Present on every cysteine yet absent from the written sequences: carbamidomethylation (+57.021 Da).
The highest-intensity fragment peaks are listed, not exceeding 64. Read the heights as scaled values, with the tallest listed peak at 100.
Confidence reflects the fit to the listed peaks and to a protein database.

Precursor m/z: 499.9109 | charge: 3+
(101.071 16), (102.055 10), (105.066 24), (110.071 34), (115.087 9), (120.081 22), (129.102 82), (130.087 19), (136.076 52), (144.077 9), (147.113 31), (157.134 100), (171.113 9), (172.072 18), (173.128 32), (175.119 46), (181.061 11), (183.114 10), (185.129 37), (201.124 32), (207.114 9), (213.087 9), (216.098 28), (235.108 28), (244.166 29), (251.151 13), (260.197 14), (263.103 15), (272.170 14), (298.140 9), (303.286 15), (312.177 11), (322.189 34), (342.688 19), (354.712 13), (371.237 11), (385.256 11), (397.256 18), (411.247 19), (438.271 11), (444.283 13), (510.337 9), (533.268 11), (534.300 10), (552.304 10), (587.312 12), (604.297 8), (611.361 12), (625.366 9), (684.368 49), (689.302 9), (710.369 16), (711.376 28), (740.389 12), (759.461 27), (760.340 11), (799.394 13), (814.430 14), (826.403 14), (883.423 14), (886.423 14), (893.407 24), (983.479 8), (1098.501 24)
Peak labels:
157.134: a2+
129.102: y1-H2O+
185.129: b2+
110.071: immonium H
147.113: y1+
244.166: a3+
1098.501: y9+
130.087: y1-NH3+
397.256: y3+
101.071: immonium Q
260.197: y2+
740.389: y6+
510.337: y4+
625.366: y5+
983.479: y8+
Best hit: ALSQDDQDDIHLK
Certainty: 99%
PTMs: none | Molecular formula: C62H100N18O25 | Theoretical neutral mass: 1496.7107 Da | Mass error: +0.1 ppm | Matched intensity: 34% | Protein: Ras-specific guanine nucleotide-releasing factor 2 (RASGRF2, O14827) | Position in protein: 970-982 | Species: Homo sapiens | Residues the ladder does not order: A1-L2, S3-Q4, D6-Q7
Another precursor seems to contribute: LSDPSDLPR (2+, m/z 500.26): y1+ 175.119, b2+ 201.124, y2+ 272.170, y3+ 385.256, y5+ 587.312, y6+ 684.368, y7+ 799.394, y8+ 886.423

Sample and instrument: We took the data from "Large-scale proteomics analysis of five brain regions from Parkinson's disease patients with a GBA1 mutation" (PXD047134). The sample was sourced from Homo sapiens. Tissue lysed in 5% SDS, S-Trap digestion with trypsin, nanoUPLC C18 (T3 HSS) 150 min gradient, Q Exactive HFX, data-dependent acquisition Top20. Conditions of this sample: material: brain tissue; clinical group: control. Proteins were subjected to digestion with trypsin. The method of fragmentation was HCD.